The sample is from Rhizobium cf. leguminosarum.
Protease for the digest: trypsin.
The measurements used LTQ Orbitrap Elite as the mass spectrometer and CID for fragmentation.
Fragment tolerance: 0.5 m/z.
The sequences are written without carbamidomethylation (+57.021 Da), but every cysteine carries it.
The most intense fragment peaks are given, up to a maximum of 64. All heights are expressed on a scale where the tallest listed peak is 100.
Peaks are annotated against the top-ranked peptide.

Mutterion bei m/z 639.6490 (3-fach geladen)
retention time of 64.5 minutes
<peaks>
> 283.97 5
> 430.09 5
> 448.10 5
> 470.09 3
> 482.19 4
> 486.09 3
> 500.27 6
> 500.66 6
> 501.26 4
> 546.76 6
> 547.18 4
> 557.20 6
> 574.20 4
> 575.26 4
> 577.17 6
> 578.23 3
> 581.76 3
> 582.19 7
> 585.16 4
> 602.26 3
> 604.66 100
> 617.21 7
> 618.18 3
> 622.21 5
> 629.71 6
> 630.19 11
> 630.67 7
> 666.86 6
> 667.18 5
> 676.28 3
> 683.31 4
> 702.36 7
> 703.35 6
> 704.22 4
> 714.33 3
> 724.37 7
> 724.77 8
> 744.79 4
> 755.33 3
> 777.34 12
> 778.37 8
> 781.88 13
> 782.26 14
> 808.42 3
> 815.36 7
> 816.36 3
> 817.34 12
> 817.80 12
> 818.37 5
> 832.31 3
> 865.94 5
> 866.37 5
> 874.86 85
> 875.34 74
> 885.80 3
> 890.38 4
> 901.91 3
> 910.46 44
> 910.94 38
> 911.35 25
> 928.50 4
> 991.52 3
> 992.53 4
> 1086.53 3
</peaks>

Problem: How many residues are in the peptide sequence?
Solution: Peptide length = 18 residues.

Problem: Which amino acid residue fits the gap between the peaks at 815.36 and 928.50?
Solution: Between the peaks lies a gap of 113.14, matching leucine or isoleucine (L/I), for which the residue mass is 113.08.

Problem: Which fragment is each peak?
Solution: {"430.09": "y4", "470.09": "b5", "500.27": "y9^2", "585.16": "b6", "714.33": "y6", "724.37": "y13^2", "782.26": "y14^2", "815.36": "y7", "816.36": "y7+i", "817.34": "y15^2", "874.86": "y16^2", "910.46": "y17^2", "928.50": "y8", "1086.53": "y10"}

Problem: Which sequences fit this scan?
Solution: PADADDVFSALTQRPGEK
Confidence in the match: firm, 99%

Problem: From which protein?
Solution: Acid tolerance regulatory protein ActR (actR, A0A2K9ZAA0, Rhizobium leguminosarum), residues 135 to 152; number of other genes with the same peptide: 8.

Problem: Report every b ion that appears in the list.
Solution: b5 and b6.

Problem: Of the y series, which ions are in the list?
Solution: y4, y6, y7, y8, y9, y10, y13, y14, y15, y16 and y17.

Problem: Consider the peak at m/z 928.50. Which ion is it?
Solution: The peak at m/z 928.50 is the ion y8, which here means the last 8 residues (LTQRPGEK), charge 1+.